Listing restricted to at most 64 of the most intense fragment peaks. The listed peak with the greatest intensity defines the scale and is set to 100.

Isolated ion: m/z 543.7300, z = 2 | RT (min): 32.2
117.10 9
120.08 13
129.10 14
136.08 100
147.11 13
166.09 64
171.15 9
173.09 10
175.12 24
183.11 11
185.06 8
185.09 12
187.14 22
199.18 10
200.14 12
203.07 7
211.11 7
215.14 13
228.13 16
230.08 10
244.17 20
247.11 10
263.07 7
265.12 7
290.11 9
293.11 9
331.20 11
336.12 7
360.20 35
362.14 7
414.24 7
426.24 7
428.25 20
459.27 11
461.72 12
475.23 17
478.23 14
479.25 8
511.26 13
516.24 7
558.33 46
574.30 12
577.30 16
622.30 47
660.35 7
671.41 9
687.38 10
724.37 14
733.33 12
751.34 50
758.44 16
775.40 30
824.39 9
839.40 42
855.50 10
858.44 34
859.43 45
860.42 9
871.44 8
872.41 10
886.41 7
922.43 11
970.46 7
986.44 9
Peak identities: y1 175.12; y3 360.20; y4 475.23; y5 622.30; y6 751.34; b3 336.12; y6-H2O 733.33; imm. F 120.08; imm. Y 136.08
Interpretation: DGYEFDGQR, probability 99%
Share of listed intensity explained: 28%
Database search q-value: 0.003
Order not fixed by the main ion series: D1-Y3, G7-Q8

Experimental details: Digestion: trypsin. Data acquired on Orbitrap Fusion Lumos.